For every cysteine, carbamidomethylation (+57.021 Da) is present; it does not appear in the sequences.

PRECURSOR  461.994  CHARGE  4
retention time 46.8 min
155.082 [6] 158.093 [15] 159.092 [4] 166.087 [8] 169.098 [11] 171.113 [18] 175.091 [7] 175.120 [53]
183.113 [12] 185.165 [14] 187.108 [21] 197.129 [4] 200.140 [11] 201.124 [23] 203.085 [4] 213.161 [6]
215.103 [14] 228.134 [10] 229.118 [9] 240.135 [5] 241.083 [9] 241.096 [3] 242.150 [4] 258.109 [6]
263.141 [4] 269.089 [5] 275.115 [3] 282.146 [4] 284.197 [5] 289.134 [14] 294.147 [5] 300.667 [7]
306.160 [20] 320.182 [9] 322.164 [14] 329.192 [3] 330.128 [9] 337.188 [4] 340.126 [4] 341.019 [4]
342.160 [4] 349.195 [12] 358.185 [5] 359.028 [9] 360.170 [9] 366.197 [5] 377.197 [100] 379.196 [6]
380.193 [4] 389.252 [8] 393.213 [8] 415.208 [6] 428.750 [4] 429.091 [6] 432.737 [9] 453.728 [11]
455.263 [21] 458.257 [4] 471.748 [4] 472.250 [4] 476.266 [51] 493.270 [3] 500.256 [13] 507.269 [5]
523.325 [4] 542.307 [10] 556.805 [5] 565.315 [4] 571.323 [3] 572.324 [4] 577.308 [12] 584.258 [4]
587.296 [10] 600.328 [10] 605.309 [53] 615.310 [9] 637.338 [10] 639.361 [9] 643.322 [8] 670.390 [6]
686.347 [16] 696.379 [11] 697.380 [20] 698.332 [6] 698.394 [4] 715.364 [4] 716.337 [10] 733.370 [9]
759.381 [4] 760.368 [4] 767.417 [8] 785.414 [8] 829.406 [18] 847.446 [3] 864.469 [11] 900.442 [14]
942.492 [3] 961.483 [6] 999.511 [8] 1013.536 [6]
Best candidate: NKKVAEDVDLQEVAMR, confident
Formula: C77H133N23O27S
Theoretical neutral mass: 1843.9462 Da
Bonds covered: 10 of 15
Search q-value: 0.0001
Source protein: AAA+ ATPase domain-containing protein (CHLRE_17g720050v5, A8J6C7)
Protein positions: 401-416
Species: Chlamydomonas reinhardtii
Stretches of unproven order: N1-E6
Labelled peaks:
158.093 → y1-NH3
171.113 → internal-VA
175.091 → internal-AM-CO
175.120 → y1
187.108 → internal-DV-CO
201.124 → internal-DL-CO
203.085 → internal-AM
215.103 → internal-DV
229.118 → internal-DL
242.150 → internal-LQ
258.109 → internal-QE
289.134 → y2-NH3
306.160 → y2
330.128 → internal-DVD
358.185 → y6-H2O++
360.170 → y3-NH3
377.197 → y3
393.213 → b7++
458.257 → y4-H2O
476.266 → y4
500.256 → b9++
556.805 → b10++
587.296 → y5-H2O
605.309 → y5
670.390 → b6
715.364 → y6-H2O
716.337 → y6-NH3
733.370 → y6
785.414 → b7
961.483 → y8
999.511 → b9

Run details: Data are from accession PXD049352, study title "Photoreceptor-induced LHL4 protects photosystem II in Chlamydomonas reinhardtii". The biological source of the sample is Chlamydomonas reinhardtii. enzyme=trypsin. MS/MS acquired on Orbitrap Exploris 480.